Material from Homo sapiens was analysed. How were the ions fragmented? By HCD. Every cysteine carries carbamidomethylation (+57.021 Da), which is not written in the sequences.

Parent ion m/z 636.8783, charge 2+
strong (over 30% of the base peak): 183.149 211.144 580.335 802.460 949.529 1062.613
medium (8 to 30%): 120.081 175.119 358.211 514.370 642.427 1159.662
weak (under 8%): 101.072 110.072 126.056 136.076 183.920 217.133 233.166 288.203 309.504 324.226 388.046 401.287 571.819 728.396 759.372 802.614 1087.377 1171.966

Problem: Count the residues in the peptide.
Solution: Residue count: 10.

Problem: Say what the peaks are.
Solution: 175.12 y1; 288.20 y2; 401.29 y3; 514.37 y4; 642.43 y5; 802.46 y6; 949.53 y7; 1062.61 y8; 1159.66 y9; 580.34 y9^2; 211.14 b2; 324.23 b3; 571.82 y9-NH3^2; 183.15 a2; 358.21 int(PIF); 101.07 immonium Q; 120.08 immonium F

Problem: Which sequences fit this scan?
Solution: LPIFCQLILR, confident

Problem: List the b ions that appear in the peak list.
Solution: b2 and b3.

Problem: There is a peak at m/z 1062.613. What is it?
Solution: m/z 1062.613: y8, the last 8 residues (IFCQLILR), charge 1+.

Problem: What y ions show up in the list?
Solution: y1, y2, y3, y4, y5, y6, y7, y8 and y9.

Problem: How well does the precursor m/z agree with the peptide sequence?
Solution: Theoretical m/z 636.8785; mass error -0.3 ppm.